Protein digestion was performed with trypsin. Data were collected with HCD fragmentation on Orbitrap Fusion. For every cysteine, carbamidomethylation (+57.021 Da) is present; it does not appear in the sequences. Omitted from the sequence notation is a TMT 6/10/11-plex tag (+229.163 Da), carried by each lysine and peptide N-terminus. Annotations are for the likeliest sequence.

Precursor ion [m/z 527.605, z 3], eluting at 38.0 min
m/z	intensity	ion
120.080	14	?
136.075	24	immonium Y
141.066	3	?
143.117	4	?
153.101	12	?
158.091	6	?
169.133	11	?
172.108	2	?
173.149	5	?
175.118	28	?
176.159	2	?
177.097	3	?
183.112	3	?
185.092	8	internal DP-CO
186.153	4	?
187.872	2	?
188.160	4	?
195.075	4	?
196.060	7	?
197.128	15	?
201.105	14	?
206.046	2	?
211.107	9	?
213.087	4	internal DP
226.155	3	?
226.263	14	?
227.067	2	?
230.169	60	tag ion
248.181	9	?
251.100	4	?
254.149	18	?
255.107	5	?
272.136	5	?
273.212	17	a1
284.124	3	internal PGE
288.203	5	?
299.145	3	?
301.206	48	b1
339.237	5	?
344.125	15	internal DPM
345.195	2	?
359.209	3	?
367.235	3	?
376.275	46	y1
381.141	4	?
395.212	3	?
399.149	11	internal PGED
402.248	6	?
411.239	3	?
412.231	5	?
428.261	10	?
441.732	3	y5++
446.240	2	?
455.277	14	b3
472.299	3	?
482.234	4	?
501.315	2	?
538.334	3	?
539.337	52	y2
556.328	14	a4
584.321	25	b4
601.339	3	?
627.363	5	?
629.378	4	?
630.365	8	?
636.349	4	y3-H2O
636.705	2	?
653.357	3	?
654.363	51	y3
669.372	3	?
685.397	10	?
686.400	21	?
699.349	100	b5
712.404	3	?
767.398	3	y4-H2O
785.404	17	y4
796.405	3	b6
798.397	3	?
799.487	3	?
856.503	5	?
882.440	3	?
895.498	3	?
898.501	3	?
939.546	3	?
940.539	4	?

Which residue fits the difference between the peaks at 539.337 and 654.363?
A gap of 115.026 fits aspartate (D), residue mass 115.027.

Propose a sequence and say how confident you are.
APGEDPMDYK - 99%

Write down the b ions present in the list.
b1, b3, b4, b5 and b6.

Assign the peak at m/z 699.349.
The peak at m/z 699.349 belongs to b5, i.e. the first 5 residues (APGED), charge 1+.

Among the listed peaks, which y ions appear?
y1, y2, y3, y4 and y5.